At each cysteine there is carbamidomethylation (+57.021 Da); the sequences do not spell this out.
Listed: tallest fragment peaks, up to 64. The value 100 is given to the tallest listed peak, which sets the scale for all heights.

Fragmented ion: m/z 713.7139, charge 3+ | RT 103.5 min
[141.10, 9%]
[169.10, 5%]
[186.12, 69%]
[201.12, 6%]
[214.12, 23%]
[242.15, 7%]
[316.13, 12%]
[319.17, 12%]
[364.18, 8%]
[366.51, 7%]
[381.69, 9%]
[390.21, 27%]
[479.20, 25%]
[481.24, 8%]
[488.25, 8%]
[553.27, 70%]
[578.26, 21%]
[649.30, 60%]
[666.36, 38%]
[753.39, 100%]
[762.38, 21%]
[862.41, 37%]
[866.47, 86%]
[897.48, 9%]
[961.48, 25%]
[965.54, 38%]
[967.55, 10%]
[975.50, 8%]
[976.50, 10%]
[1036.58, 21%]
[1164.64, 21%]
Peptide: NVPAM(+15.99)YVAIQAVLSLYASGR
Confidence: likely, 65%
Close rivals: NVP(+15.99)AMYVAIQAVLSLYASGR [unlikely, 30%]
Measured neutral mass: 2138.120 Da
Labelled peaks under the best match: PA-CO internal = 141.10 | PA internal = 169.10 | a2 = 186.12 | LS internal = 201.12 | b2 = 214.12 | IQ internal = 242.15 | PAM(+15.99) internal = 316.13 | y3 = 319.17 | y4 = 390.21 | PAM(+15.99)Y internal = 479.20 | y5 = 553.27 | PAM(+15.99)YV internal = 578.26 | PAM(+15.99)YVA internal = 649.30 | y6 = 666.36 | y7 = 753.39 | b8 = 862.41 | y8 = 866.47 | y9 = 965.54 | b9 = 975.50 | b9 13C = 976.50 | y10 = 1036.58 | y11 = 1164.64

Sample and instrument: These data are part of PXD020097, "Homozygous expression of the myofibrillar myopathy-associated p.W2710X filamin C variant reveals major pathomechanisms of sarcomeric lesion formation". The biological source of the sample is Mus musculus. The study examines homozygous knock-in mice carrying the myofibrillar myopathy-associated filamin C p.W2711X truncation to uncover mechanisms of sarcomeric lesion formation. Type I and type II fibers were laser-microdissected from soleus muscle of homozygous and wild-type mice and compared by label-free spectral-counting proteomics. Conditions of this sample: material: soleus muscle fiber sarcoplasm, laser-microdissected; extract: tryptic digest. Proteins were proteolysed with trypsin. Instrument = Q Exactive.